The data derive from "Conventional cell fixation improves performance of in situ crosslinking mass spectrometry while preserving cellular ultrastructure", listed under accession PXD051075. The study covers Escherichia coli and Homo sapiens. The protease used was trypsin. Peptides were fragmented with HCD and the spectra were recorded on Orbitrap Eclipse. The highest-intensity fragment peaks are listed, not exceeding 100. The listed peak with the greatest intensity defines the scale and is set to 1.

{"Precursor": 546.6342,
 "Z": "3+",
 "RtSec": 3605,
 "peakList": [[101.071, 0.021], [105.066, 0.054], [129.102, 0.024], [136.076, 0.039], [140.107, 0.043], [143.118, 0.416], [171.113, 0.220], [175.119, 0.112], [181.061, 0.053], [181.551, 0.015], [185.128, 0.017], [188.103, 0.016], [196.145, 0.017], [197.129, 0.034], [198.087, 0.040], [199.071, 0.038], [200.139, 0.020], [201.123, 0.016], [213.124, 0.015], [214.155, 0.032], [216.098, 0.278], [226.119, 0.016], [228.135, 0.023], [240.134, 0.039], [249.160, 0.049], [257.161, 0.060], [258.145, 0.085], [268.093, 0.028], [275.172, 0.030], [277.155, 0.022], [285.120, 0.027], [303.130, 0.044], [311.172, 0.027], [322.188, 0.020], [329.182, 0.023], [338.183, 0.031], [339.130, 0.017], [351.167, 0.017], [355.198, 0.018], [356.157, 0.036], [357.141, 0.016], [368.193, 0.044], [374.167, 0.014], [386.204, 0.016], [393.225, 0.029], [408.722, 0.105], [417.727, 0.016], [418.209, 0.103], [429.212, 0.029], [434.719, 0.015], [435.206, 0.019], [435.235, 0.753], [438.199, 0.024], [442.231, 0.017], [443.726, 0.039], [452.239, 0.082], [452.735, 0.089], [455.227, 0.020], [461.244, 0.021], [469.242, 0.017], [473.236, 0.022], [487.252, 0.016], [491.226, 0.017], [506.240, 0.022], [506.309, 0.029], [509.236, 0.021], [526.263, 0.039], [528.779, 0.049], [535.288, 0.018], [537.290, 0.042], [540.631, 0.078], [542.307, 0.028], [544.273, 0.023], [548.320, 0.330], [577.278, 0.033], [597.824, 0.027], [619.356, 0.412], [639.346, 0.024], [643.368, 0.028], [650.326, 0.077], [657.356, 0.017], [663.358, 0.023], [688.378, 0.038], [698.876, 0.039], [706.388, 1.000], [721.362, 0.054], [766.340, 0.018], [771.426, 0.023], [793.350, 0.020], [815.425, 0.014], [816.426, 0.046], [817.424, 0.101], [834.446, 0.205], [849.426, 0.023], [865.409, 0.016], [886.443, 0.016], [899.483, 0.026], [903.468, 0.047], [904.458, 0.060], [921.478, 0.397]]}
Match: QLANQK[Propionyl]QQHLAFR
Match confidence: weak, 40%
Not ruled out: -
Fragment matches:
* 101.071 = a1
* 175.119 = y1
* 214.155 = a2
* 322.188 = y2
* 393.225 = y3
* 506.309 = y4
* 540.631 = p-H2O^3
* 542.307 = y8^2
* 597.824 = y9-NH3^2
* 643.368 = y5
* 663.358 = y10^2
* 698.876 = y11^2
* 771.426 = y6
* 899.483 = y7